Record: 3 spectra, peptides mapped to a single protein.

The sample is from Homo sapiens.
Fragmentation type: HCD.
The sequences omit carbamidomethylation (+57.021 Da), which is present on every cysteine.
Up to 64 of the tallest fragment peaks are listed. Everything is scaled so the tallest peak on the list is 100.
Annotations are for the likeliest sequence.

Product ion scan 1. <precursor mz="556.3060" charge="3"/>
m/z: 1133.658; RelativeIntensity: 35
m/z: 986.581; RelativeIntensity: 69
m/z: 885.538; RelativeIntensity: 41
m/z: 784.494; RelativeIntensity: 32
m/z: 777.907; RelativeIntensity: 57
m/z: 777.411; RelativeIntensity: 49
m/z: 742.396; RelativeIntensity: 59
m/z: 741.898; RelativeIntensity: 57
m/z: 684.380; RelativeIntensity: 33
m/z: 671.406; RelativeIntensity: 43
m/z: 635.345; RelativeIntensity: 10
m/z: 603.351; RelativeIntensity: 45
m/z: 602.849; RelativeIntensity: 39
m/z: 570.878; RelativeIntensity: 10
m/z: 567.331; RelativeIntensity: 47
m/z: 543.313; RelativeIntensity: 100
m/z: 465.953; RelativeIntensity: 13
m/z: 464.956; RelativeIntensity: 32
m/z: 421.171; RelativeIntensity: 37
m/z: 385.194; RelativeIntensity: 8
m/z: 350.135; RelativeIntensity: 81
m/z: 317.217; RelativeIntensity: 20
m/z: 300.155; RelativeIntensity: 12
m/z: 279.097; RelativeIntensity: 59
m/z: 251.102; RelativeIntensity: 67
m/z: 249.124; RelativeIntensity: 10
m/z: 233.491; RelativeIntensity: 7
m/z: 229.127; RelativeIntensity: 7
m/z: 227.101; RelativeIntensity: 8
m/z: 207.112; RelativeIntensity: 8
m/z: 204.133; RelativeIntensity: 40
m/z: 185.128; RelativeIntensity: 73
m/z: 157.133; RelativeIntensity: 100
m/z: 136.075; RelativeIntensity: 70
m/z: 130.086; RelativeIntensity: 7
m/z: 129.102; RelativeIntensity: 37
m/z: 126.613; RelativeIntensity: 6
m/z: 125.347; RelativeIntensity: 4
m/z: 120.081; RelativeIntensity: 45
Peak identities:
mz,ion
120.081,Imm-F
129.102,y1-H2O
130.086,y1-NH3
136.075,Imm-Y
157.133,a2
185.128,b2
204.133,y2
227.101,internal PE
249.124,internal FT
251.102,internal DY-CO
279.097,internal DY
300.155,b3
317.217,y3
350.135,internal ADY
421.171,internal ADYA
543.313,y5
567.331,y10²⁺
602.849,y11²⁺
603.351,y11²⁺ M+1
671.406,y6
684.380,y12²⁺
741.898,y13²⁺
742.396,y13²⁺ M+1
777.411,y14²⁺
777.907,y14²⁺ M+1
784.494,y7
885.538,y8
986.581,y9
1133.658,y10
First choice: IADYAFTTLKPELGK
P(correct): 99%
Alternative assignments: none found

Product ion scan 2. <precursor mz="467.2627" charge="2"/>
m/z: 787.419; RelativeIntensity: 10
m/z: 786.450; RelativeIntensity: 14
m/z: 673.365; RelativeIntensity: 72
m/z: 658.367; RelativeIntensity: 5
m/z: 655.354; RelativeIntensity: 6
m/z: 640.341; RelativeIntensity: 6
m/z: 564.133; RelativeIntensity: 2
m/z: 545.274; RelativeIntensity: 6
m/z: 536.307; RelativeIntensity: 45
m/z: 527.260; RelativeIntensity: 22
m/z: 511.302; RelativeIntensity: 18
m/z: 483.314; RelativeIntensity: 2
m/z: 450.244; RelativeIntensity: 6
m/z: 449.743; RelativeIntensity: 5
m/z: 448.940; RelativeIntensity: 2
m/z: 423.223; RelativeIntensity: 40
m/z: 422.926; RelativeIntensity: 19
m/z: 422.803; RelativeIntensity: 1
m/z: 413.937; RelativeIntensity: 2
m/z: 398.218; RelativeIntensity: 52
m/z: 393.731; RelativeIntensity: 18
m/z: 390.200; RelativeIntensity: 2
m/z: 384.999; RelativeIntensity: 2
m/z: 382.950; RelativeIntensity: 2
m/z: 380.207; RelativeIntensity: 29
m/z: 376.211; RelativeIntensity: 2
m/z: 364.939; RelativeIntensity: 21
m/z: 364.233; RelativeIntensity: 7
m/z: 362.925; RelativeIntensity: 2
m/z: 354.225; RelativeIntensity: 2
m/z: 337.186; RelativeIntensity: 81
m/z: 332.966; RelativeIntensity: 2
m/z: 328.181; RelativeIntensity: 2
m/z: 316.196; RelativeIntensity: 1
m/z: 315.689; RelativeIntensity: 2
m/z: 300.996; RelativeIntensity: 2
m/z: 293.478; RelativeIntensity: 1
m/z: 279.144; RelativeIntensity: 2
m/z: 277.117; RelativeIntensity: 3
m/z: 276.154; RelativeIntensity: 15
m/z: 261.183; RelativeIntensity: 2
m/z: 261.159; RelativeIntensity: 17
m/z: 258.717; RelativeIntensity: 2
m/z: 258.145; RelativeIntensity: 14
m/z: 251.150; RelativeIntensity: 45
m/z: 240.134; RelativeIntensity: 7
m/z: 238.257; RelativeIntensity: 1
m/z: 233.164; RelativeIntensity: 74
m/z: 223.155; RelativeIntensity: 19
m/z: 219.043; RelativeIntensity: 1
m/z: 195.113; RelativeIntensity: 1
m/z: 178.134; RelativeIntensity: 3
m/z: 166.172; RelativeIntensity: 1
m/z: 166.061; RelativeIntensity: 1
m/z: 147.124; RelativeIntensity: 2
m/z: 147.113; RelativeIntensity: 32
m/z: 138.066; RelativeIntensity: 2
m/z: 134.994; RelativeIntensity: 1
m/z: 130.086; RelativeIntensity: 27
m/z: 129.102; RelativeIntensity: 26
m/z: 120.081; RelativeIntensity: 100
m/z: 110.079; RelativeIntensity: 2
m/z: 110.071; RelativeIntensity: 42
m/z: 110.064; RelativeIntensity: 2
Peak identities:
mz,ion
110.071,Imm-H
120.081,Imm-F
129.102,y1-H2O
130.086,y1-NH3
147.113,y1
223.155,internal LH-CO
233.164,a2
251.150,internal LH
258.145,y2-H2O
261.159,b2
276.154,y2
277.117,internal FE
328.181,y5-H2O²⁺
337.186,y5²⁺
364.233,internal LHL
380.207,b3-H2O
390.200,internal LFE
393.731,y6²⁺
398.218,b3
423.223,y3
511.302,b4
527.260,internal HLFE
536.307,y4
655.354,y5-H2O
658.367,b5
673.365,y5
786.450,y6
787.419,b6
First choice: FLHLFEK
P(correct): 99%
Alternative assignments: none found

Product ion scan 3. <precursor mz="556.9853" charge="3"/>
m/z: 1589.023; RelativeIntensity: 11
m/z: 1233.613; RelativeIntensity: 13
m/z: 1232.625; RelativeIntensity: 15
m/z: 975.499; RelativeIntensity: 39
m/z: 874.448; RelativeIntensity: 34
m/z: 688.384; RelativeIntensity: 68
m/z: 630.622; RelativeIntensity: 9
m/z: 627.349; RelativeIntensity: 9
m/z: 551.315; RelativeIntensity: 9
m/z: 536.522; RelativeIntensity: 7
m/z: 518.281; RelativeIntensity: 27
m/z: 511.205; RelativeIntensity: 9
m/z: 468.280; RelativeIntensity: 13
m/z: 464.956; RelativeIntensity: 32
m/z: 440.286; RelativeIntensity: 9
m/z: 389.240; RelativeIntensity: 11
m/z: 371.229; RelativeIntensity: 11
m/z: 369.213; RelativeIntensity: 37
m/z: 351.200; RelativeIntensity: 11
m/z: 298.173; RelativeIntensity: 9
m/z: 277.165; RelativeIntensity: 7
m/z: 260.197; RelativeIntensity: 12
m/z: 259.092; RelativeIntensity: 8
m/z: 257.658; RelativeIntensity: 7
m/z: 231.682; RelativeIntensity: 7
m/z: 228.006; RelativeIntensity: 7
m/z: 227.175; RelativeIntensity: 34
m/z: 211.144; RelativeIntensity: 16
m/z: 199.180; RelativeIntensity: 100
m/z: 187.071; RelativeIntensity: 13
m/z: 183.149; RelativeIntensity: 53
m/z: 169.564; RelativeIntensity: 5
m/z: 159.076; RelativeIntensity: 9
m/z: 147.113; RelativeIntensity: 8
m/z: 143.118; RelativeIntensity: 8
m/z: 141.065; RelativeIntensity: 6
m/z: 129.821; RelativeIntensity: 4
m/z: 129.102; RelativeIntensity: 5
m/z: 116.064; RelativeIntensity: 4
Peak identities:
mz,ion
129.102,y1-H2O
141.065,internal SA-H2O
147.113,y1
159.076,internal SA
183.149,internal IP-CO
187.071,internal GE
199.180,a2
211.144,internal IP
227.175,b2
259.092,internal EE
260.197,y2
369.213,internal PISA
371.229,y3-H2O
389.240,y3
468.280,internal PISAV
518.281,y4
551.315,precursor-NH3³⁺
688.384,y6
874.448,y8
975.499,y9
1232.625,y12
First choice: IIPISAVTGEGIEELK
P(correct): 99%
Alternative assignments: none found

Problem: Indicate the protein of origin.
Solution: GTP-binding protein 10 (GTPBP10, A4D1E9).

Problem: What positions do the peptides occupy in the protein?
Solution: IADYAFTTLKPELGK (175-189), FLHLFEK (302-308), IIPISAVTGEGIEELK (321-336).

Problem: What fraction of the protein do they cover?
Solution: Coverage = 38/387 residues = 10%.